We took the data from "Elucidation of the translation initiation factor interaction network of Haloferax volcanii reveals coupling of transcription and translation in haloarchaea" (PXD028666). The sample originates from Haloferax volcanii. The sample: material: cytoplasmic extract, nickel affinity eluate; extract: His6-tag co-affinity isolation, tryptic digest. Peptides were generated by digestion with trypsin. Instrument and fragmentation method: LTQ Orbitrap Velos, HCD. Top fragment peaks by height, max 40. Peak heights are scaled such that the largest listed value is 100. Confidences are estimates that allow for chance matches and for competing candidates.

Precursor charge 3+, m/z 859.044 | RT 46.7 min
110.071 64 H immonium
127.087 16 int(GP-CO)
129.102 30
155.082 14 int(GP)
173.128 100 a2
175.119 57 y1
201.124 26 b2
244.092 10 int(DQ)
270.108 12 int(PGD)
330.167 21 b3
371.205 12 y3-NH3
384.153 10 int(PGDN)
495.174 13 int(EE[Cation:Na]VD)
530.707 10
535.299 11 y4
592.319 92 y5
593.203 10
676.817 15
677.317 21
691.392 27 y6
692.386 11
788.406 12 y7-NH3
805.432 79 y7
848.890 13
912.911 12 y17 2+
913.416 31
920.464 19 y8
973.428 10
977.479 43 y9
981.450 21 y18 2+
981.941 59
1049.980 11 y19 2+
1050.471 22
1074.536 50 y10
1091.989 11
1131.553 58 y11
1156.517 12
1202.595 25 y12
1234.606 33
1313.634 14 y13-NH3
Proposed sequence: TVEM[Oxidation]HHEEVDQAGPGDNVGFNVR, carrying a sodium ion in place of a proton (+21.982 Da) at an undetermined site 0.85
Measured neutral mass: 2574.110 Da